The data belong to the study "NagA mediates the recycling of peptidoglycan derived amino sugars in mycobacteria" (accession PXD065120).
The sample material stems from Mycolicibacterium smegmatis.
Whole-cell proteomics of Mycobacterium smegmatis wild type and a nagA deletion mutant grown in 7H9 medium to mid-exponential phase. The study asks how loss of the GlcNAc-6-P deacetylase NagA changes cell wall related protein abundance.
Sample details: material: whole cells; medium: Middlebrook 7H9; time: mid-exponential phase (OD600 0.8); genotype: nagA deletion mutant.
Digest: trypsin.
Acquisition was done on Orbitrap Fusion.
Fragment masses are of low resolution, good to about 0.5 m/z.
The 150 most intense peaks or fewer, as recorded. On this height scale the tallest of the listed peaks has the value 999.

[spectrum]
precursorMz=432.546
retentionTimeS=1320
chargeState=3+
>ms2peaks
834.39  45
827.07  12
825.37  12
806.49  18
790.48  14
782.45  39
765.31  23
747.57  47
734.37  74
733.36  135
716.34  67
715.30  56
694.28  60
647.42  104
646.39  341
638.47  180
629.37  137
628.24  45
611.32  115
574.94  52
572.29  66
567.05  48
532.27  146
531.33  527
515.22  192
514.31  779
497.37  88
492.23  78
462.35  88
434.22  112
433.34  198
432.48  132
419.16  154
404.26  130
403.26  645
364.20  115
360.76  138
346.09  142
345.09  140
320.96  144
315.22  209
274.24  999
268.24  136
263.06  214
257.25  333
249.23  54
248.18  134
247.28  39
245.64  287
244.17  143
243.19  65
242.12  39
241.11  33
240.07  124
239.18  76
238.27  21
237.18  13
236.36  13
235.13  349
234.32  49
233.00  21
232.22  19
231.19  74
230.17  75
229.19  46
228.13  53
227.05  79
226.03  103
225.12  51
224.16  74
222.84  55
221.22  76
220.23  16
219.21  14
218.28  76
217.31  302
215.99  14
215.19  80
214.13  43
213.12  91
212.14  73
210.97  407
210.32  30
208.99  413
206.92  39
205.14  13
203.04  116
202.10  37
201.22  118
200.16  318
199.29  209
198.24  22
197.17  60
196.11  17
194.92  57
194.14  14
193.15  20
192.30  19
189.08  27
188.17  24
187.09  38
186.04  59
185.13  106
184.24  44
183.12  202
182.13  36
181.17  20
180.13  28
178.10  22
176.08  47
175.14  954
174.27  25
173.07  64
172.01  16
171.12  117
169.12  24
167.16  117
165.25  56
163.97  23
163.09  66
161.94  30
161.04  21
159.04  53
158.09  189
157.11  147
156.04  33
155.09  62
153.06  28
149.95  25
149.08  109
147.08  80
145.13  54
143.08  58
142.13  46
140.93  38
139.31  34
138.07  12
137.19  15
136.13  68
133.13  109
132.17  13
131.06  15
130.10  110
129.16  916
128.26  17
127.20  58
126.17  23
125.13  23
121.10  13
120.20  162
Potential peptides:
* AKDFTSDQEVR (99%)
Mods: none
Formula: C54H86N16O21
Calculated mass: 1294.6153 Da
Matched intensity: 39%
Bond coverage: 9 of 10
Neutral mass: 1294.616 Da
Order not shown by the fragments: A1-K2
Fragment annotation:
immonium F: 120.20
y1-H2O: 157.11
y1-NH3 or b3²⁺: 158.09
y1: 175.14
b2-NH3: 183.12
b2: 200.16
y2: 274.24
b3: 315.22
y3: 403.26
y3+i: 404.26
b4: 462.35
y4-NH3: 514.31
y4-NH3+i: 515.22
y4: 531.33
y4+i: 532.27
y5-NH3: 629.37
y5: 646.39
y5+i: 647.42
y6: 733.36
y6+i: 734.37
b7: 765.31
y7: 834.39